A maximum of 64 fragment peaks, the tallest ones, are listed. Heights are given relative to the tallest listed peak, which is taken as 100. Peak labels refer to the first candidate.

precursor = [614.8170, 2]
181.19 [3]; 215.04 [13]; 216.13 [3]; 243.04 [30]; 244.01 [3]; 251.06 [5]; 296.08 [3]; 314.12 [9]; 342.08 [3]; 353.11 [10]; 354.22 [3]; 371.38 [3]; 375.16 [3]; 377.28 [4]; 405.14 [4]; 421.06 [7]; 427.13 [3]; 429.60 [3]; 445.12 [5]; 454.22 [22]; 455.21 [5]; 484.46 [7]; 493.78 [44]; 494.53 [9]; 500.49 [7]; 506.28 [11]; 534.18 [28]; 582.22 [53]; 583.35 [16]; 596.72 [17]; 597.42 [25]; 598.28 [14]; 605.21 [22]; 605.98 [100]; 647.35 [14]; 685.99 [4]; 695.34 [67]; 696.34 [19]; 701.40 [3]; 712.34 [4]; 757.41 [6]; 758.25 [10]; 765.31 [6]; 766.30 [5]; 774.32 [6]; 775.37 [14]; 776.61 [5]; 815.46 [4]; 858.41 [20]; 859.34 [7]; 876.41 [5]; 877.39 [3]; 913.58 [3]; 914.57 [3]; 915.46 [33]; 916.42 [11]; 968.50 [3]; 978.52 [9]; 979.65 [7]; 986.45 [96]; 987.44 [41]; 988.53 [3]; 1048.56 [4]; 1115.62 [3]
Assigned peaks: y1 (181.19), y4 (454.22), y5 (582.22), y6 (695.34), y7 (858.41), y8 (915.46), y9 (986.45), y9++ (493.78), y10 (1115.62), b2 (243.04), b3 (314.12), b5 (534.18), b6 (647.35), b7 (775.37), b8 (876.41), b10 (1048.56), y9-H2O (968.50), b7-H2O (757.41), b7-NH3 (758.25), a2 (215.04), y3 or b4-H2O (353.11), parent-H2O++ (605.98), y4 13C (455.21), y5 13C (583.35), y6 13C (696.34), b8 13C (877.39), y9 13C (987.44)
Sequence: IEAGYIQTGDR(+6)
Conf.: near certain, 99%
Not ruled out: none close
Elemental formula: C46[13C]6H83N15O19
Cleavages seen: 9 of 10
Protein match: HBS1-like protein (HBS1L, Q9Y450)
Position in protein: 509-519
Protein's organism: Homo sapiens
Stretches of unproven order: G9-D10

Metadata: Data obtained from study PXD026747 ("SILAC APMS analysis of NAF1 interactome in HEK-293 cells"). Sample: Homo sapiens. Conditions of this sample: strain: Flp-In T-REx 293; material: cells; time: 3 h induction. Proteolysis was carried out with trypsin. Acquisition instrument: LTQ Orbitrap Elite. MS2 resolution: low (0.5 m/z tolerance).